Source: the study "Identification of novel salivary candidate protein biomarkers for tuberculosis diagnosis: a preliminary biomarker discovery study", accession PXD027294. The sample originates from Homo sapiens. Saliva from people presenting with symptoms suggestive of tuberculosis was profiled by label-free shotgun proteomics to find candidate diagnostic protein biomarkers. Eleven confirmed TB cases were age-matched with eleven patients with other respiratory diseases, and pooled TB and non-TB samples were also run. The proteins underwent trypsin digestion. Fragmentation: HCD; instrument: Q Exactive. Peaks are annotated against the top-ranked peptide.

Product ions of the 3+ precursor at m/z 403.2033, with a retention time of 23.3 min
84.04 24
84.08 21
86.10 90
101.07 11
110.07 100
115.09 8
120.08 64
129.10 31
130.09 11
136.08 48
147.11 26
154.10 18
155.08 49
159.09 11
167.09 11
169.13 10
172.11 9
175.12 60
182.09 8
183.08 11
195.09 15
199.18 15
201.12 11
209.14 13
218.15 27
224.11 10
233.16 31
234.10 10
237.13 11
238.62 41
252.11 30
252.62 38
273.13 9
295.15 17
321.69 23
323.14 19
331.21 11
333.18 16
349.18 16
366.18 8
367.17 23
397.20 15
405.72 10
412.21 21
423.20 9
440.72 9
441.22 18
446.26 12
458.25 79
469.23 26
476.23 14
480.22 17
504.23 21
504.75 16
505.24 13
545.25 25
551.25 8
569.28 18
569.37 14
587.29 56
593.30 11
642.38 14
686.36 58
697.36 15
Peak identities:
  175.12 y1 +R
  458.25 y3 +PW
  587.29 y4 +E
  686.36 y5 +V
  412.21 y6^2+ +H
  440.72 y7^2+ +G
  469.23 y8^2+ +G
  504.75 y9^2+ +A
  441.22 y3-NH3
  569.28 y4-H2O
  182.09 b2-H2O
  183.08 b2-NH3
  367.17 b5-H2O
  504.23 b6-H2O
  252.62 b6-H2O^2+
  101.07 a1
  172.11 a2
  167.09 int. GH-CO
  195.09 int. GH
  209.14 int. HV-CO
  237.13 int. HV
  252.11 int. GGH
  323.14 int. AGGH
  366.18 int. HVE
  84.04 immonium E-H2O
  110.07 immonium H
  159.09 immonium W
Match: QAAGGHVEPWR
Match confidence: secure
Elemental formula: C53H78N18O15
Error: -1.1 ppm
Bond coverage: 8 of 10
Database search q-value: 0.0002
Protein match: IgGFc-binding protein (FCGBP, Q9Y6R7)
Organism: Homo sapiens
Measured neutral mass: 1206.588 Da
Cleavage: one end was not made by the enzyme
Order taken from the database: Q1-A2, P9-W10